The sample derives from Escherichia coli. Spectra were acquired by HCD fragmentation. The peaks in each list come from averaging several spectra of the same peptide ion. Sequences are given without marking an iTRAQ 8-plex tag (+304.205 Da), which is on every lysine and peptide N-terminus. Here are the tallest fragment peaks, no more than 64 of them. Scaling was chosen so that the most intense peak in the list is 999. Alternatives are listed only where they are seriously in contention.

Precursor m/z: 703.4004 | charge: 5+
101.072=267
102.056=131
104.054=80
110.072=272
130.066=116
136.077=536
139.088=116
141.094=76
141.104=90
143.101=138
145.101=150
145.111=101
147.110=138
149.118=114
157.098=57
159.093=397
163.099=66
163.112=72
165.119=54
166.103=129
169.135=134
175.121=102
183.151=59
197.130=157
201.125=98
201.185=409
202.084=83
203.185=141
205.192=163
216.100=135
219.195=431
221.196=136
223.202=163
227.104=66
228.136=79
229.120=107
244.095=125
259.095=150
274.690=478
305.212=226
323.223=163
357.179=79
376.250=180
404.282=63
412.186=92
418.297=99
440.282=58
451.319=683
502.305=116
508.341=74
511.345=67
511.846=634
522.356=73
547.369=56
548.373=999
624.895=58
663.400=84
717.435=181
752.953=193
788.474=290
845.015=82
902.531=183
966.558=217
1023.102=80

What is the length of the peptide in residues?
The peptide has 24 residues.

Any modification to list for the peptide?
No modification to report.

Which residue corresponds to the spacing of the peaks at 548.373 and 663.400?
For a gap of 115.027, the match is aspartate (D), with residue mass 115.027.

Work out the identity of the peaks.
451.32 = y1 +K, 548.37 = y2 +P, 274.69 = y2^2, 663.40 = y3 +D, 376.25 = b1 +A, 511.85 = b4^2 +TLK, 624.90 = b6^2 +PE, 717.44 = b8^2 +GQ, 752.95 = b9^2 +A, 788.47 = b10^2 +A, 845.02 = b11^2 +L, 902.53 = b12^2 +D, 966.56 = b13^2 +Q, 1023.10 = b14^2 +L, 201.13 = int LS, 202.08 = int SN, 216.10 = int SQ, 227.10 = int PE, 228.14 = int NL, 229.12 = int LD, 244.10 = int DQ, 357.18 = int LDQ, 412.19 = int PEGQ, 101.07 = imm(Q), 102.06 = imm(E), 136.08 = imm(Y), 305.21 = cleaved tag

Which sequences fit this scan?
ATLKPEGQAALDQLYSQLSNLDPK 99%

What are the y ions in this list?
y1, y2 and y3.

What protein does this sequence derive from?
Outer membrane protein A (ompA, P0A910), residues 228 to 251.

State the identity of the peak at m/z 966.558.
m/z 966.558 is labelled b13^2, which refers to the first 13 residues (ATLKPEGQAALDQ), charge 2+.